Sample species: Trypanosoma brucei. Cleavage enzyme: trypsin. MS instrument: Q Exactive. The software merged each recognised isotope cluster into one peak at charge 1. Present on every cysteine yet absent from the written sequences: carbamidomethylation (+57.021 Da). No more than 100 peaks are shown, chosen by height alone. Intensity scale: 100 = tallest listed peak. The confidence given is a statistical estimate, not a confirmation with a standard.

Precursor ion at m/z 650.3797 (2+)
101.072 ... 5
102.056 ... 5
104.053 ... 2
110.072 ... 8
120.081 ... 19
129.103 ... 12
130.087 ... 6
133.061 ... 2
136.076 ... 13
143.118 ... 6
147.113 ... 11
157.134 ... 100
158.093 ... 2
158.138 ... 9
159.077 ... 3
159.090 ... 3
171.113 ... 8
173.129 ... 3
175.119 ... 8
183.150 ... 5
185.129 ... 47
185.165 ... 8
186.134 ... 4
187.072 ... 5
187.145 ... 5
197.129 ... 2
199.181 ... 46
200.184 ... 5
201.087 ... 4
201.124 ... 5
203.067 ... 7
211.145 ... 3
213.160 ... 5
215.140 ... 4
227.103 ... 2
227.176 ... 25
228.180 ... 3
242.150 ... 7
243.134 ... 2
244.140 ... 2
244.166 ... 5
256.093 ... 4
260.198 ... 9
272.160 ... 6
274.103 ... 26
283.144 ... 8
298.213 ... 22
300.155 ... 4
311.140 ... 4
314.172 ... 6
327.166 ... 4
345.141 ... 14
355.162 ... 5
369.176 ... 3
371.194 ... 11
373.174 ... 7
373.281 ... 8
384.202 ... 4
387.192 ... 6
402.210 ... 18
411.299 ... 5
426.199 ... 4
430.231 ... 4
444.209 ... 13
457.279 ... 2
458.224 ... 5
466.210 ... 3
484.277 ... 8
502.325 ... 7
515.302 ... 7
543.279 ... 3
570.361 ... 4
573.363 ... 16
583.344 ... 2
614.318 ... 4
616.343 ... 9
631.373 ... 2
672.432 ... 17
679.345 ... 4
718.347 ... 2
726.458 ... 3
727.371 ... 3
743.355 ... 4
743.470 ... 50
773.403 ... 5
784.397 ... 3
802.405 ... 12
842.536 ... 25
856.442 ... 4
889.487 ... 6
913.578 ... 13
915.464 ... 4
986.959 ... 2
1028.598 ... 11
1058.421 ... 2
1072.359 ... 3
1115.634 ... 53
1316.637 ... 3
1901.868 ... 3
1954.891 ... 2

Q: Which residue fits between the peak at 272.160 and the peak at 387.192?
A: The gap amounts to 115.032; the matching residue is aspartate (D) at residue mass 115.027.

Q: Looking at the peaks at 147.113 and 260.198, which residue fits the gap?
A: The separation is 113.085, consistent with leucine or isoleucine (L/I) at residue mass 113.084.

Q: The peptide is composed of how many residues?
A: Its length is 13 residues.

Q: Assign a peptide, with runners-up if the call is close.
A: AISDAVAVAEILK
Reliability: 0.99

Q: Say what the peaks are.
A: 102.056 immonium E; 129.103 y1-H2O; 130.087 y1-NH3; 143.118 AV-CO internal; 147.113 y1; 157.134 a2; 158.138 a2 iso1; 159.077 DA-CO internal; 171.113 AV internal; 173.129 IS-CO internal; 185.129 b2; 186.134 b2 iso1; 187.072 DA internal; 199.181 IL-CO internal; 200.184 IL-CO internal iso1; 201.087 AE internal; 201.124 IS internal; 203.067 SD internal; 215.140 EI-CO internal; 227.176 IL internal; 228.180 IL internal iso1; 242.150 AVA internal; 243.134 EI internal; 244.166 a3; 256.093 SDA-H2O internal; 260.198 y2; 272.160 b3; 274.103 SDA internal; 300.155 VAE internal; 314.172 AEI internal; 369.176 b4-H2O; 371.194 AVAE internal; 373.174 SDAV internal; 373.281 y3; 387.192 b4; 430.231 a5; 458.224 b5; 502.325 y4; 573.363 y5; 672.432 y6; 743.470 y7; 842.536 y8; 913.578 y9; 1028.598 y10; 1115.634 y11

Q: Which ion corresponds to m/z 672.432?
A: The signal at m/z 672.432 corresponds to y6, namely the last 6 residues (VAEILK), charge 1+.

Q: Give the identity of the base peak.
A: The peak at m/z 157.134 comes from a2, that is, the first 2 residues (AI), charge 1+, minus CO.